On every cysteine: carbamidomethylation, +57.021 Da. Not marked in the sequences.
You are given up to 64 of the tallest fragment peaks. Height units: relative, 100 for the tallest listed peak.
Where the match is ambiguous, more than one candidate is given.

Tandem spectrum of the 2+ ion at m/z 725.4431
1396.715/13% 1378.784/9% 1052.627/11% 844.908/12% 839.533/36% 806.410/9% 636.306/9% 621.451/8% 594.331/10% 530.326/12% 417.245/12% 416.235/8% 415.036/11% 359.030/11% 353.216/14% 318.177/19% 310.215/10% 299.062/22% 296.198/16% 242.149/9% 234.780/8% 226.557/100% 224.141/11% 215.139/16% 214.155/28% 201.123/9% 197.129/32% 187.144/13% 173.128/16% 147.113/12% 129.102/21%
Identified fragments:
  129.10 y1-H2O+
  147.11 y1+
  214.16 a2+
  224.14 b2-H2O+
  242.15 b2+
  296.20 VPV internal
  310.22 PVI internal
  318.18 y3+
  417.25 y4+
  530.33 y5+
  594.33 b6-NH3+
  839.53 y8+
  1052.63 y10+
ID: QLGVNVPVILVGNK
Confidence: very high, 99%
Alternative assignments: nothing close
Modified residues: none
Elemental formula: C66H116N18O18
Calculated mass: 1448.8715 Da
Cleavages seen: 7 of 13
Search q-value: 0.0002
Order taken from the database: Q1-L2, G3-V4, N5-V6, P7-I9, G12-N13

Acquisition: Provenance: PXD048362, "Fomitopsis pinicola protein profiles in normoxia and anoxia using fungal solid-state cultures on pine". The sample originates from Fomitopsis pinicola. Shotgun proteomics compared the brown-rot fungus Fomitopsis pinicola grown in solid-state culture on pine wood under normoxia (air) and anoxia (nitrogen). The aim was to characterise the molecular changes, including wood-degrading enzymes, induced by each atmosphere. Enzymatic digestion was performed using trypsin. Measured on Orbitrap Exploris 480.